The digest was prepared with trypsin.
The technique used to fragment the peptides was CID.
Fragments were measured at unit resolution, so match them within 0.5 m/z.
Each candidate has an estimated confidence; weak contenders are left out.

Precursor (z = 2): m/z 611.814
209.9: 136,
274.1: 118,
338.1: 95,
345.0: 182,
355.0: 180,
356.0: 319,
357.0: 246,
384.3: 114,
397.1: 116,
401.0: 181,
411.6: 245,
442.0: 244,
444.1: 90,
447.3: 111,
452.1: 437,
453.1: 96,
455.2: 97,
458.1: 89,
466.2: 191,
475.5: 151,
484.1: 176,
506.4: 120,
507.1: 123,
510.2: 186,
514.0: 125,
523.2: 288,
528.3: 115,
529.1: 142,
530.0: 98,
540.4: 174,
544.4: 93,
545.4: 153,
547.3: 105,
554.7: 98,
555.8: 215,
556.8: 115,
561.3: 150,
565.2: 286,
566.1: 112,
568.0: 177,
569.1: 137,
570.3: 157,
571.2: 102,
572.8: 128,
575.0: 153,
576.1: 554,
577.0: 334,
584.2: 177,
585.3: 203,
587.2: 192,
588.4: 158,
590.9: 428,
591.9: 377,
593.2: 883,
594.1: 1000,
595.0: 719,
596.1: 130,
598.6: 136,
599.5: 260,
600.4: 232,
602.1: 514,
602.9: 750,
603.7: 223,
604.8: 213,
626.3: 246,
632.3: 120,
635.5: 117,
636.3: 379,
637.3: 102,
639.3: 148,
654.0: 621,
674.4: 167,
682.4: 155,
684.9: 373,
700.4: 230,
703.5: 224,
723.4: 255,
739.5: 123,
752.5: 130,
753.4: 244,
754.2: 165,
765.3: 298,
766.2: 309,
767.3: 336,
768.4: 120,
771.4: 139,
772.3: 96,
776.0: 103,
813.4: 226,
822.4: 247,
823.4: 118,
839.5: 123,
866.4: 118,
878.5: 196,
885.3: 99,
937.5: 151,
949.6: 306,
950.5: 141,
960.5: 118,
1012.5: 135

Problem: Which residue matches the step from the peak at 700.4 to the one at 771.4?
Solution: A difference of 71.0 is observed; it matches alanine (A), residue mass 71.0.

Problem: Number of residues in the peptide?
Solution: 10 residues in total.

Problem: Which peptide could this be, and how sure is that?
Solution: SWALEIANYR (0.99)

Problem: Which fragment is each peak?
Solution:
ion	m/z
b2	274.1
y2	338.1
b3	345.0
y3	452.1
y3 13C	453.1
b4	458.1
y4	523.2
b5	587.2
prec-18^2	602.9
y5	636.3
y5 13C	637.3
b6-18	682.4
b6	700.4
b7-18	753.4
y6	765.3
b7	771.4
y7	878.5
y8	949.6
y8 13C	950.5

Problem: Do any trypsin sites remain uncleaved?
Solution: No, none.

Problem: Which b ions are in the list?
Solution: b2, b3, b4, b5, b6 and b7.

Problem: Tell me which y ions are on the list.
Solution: y2, y3, y4, y5, y6, y7 and y8.